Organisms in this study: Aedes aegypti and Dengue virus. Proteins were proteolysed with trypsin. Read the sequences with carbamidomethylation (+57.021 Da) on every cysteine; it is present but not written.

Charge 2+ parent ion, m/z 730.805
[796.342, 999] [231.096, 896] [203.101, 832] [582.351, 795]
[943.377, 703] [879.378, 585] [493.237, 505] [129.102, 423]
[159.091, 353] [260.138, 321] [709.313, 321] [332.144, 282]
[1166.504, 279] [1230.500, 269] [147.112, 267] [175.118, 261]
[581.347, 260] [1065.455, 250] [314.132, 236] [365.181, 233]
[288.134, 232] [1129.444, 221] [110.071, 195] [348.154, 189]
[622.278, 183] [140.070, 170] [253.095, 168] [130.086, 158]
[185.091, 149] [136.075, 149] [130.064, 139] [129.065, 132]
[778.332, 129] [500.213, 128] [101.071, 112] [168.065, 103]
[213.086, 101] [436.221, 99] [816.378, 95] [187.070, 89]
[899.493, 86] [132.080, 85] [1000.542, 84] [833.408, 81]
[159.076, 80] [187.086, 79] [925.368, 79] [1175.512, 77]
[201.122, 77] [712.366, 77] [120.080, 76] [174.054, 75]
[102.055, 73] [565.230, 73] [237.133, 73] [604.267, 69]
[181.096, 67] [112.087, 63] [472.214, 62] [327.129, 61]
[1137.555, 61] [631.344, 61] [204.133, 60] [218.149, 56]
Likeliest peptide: TETWM[Oxidation]SSEGAW[Dioxidation]K [90%]
Mods: oxidation on M5 and dioxidation on W11
Theoretical neutral mass: 1459.5926 Da
Intensity explained: 72%
Residues the ladder does not order: T1-E2
Ion assignments:
m/z 101.071: internal GA-CO
m/z 102.055: immonium E
m/z 129.065: internal GA
m/z 129.102: y1-H2O
m/z 130.086: y1-NH3
m/z 147.112: y1
m/z 159.076: internal EG-CO
m/z 159.091: immonium W
m/z 187.070: internal EG
m/z 203.101: a2
m/z 213.086: b2-H2O
m/z 231.096: b2
m/z 260.138: internal TW-CO
m/z 288.134: internal TW
m/z 314.132: b3-H2O
m/z 332.144: b3
m/z 348.154: y2-NH3
m/z 365.181: y2
m/z 436.221: y3
m/z 493.237: y4
m/z 500.213: b4-H2O
m/z 565.230: y9 2+
m/z 604.267: y5-H2O
m/z 622.278: y5
m/z 709.313: y6
m/z 778.332: y7-H2O
m/z 796.342: y7
m/z 879.378: y8-CH4SO
m/z 925.368: y8-H2O
m/z 943.377: y8
m/z 1065.455: y9-CH4SO
m/z 1129.444: y9
m/z 1166.504: y10-CH4SO
m/z 1230.500: y10